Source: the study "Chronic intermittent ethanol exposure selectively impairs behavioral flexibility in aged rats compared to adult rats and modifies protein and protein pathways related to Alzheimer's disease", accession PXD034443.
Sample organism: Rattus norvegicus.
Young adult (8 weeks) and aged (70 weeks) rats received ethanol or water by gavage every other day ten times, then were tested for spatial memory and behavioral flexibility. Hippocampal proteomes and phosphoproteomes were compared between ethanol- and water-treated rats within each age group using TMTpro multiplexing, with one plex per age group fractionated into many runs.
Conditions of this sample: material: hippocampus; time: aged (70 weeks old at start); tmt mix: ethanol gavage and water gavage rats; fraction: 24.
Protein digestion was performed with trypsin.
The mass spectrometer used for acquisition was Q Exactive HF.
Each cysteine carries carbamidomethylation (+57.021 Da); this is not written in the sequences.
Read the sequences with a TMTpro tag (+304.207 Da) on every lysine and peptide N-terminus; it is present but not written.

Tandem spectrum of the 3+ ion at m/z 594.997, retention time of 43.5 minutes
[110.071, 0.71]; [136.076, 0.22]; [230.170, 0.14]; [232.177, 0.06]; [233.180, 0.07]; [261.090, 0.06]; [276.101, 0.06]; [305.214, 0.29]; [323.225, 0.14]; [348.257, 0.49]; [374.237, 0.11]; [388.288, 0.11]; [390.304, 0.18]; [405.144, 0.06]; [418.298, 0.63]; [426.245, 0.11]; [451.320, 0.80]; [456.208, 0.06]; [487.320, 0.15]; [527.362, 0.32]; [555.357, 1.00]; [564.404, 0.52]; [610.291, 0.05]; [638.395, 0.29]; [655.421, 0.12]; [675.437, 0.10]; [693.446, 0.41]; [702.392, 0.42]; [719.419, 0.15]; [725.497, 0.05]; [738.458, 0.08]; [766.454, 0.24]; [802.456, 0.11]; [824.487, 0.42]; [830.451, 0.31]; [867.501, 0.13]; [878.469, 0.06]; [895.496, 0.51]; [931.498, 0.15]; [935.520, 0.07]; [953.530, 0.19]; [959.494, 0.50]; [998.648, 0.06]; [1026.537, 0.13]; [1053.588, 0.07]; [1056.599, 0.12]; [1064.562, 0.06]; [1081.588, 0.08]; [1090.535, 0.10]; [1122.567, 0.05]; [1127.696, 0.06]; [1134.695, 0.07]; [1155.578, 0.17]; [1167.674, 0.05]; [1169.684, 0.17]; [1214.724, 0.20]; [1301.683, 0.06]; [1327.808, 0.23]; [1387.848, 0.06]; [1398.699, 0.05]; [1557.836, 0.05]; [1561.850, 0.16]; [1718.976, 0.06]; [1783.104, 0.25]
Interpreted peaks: 555.357 b2, 451.320 y1, 110.071 imm H, 418.298 b1, 564.404 y2, 895.496 b5-CH4SO, 959.494 b5, 702.392 b3, 824.487 y4, 693.446 y3, 527.362 a2, 830.451 b4, 305.214 cleaved tag, 638.395 b3-CH4SO, 766.454 b4-CH4SO, 953.530 y5, 390.304 a1, 1155.578 b7-CH4SO, 931.498 a5, 1026.537 b6-CH4SO, 802.456 a4, 675.437 y3-H2O, 1090.535 b6, 1081.588 y6, 935.520 y5-H2O, 1064.562 y6-NH3, 405.144 internal M[Oxidation]QE, 1301.683 y8-CH4SO, 261.090 internal EM, 276.101 internal M[Oxidation]Q, 610.291 b7++
Match: IHM[Oxidation]QEMELK
How sure: high, 99%
Chemical formula: C65[13C]14H133N15[15N]4O22S2; Theoretical neutral mass: 1781.9665 Da; Bond coverage: 8 of 8; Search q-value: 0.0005; Observed mass: 1781.969 Da; Residues the ladder does not order: none